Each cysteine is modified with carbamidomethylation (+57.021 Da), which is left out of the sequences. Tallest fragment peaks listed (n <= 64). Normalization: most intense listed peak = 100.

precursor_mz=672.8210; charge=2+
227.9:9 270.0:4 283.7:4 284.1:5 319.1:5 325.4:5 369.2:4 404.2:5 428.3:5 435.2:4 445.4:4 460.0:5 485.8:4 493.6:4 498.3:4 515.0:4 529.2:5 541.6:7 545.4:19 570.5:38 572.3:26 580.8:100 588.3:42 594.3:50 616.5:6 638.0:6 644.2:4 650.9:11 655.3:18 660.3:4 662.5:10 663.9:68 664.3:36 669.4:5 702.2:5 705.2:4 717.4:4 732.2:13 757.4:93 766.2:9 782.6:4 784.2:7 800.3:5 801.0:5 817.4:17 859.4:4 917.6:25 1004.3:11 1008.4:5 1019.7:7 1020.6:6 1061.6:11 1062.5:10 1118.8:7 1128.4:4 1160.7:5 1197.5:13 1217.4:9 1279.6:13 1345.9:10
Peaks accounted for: y(3) (319.1) | y(5) (545.4) | y(6) (660.3) | y(7) (757.4) | y(8) (917.6) | y(9) (1004.3) | y(10) (1061.6) | y(11) (1160.7) | y(11)^2 (580.8) | b(3) (284.1) | b(5) (428.3) | b(6) (588.3) | b(8) (800.3) | b(8)-H2O (782.6) | b(10)-H2O (1008.4) | parent-H2O^2 (663.9)
Best hit: AIVGSCPDPETAK (almost certain, 99%)
Modifications: only the fixed ones
Molecular formula: C56H93N15O21S
Monoisotopic mass: 1343.6391 Da
Intensity explained: 49%
From protein: CO-methylating acetyl-CoA synthase (cdhC, A0A975BGZ4)
Species: Desulfonema magnum
Observed mass: 1343.627 Da
Stretches of unproven order: A1-I2, P9-E10, T11-K13

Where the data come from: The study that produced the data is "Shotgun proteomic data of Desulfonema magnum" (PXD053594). Biological source: Desulfonema magnum str. Montpellier. Sample details: material: cells; medium: 3-phenylpropanoate; extract: whole-cell lysate, in-solution tryptic digest (shotgun). The peptides come from proteins digested with trypsin. The instrument was Bruker Daltonics amaZon series. Fragment m/z values are accurate only to about 0.5.